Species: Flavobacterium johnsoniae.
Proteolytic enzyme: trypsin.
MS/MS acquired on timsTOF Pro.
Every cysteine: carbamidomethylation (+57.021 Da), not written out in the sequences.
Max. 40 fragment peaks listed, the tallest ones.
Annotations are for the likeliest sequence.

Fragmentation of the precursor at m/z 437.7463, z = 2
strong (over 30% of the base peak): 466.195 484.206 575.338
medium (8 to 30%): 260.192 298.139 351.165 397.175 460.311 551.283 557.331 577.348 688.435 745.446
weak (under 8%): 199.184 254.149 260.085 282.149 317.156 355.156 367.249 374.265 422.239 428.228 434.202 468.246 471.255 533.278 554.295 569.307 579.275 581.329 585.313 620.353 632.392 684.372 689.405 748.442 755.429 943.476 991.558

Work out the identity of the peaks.
m/z 260.192: y2 +IK
m/z 460.311: y4 +SI
m/z 575.338: y5 +D
m/z 688.435: y6 +L
m/z 745.446: y7 +G
m/z 557.331: y5-18
m/z 282.149: b3-18
m/z 397.175: b4-18
m/z 484.206: b5-18

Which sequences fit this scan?
1. EGLDSIIK - firm

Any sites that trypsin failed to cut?
No site was missed.

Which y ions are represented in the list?
y2, y4, y5, y6 and y7.

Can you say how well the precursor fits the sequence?
By calculation the m/z is 437.7477, which means an error of -3.1 ppm.